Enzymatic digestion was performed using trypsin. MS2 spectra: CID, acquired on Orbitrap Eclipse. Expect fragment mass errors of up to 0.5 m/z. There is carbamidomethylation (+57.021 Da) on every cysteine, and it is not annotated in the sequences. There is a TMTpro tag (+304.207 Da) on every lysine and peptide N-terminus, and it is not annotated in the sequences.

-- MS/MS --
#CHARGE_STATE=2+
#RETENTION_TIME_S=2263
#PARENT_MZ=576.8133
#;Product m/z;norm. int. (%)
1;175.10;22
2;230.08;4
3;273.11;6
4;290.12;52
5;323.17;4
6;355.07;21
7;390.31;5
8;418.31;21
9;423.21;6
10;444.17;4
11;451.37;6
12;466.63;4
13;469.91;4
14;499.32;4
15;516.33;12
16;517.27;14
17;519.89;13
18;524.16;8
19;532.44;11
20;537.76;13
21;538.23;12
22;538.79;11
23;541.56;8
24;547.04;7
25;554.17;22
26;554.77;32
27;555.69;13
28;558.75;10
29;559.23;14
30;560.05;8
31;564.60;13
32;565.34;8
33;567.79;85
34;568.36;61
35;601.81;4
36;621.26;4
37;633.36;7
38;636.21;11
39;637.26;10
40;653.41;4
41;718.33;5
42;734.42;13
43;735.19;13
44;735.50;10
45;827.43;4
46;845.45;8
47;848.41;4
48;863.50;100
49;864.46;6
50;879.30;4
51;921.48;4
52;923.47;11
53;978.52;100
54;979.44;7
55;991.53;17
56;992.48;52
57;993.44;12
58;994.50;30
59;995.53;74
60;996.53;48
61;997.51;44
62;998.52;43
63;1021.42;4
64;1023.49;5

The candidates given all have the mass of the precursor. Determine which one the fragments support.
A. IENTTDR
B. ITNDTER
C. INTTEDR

C, INTTEDR. The b and y ions that match come to 7 for A, 6 for B and 11 for C.

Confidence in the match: secure
Fragment matches:
ion	m/z
y1+	175.10
y2+	290.12
y5+	621.26
y6+	735.19
b1+	418.31
b2+	532.44
b3+	633.36
b4+	734.42
b5+	863.50
b6+	978.52
y2-NH3+	273.11
y6-NH3+	718.33
b5-H2O+	845.45
a1+	390.31
p-H2O++	567.79
b5+ isotope	864.46
b6+ isotope	979.44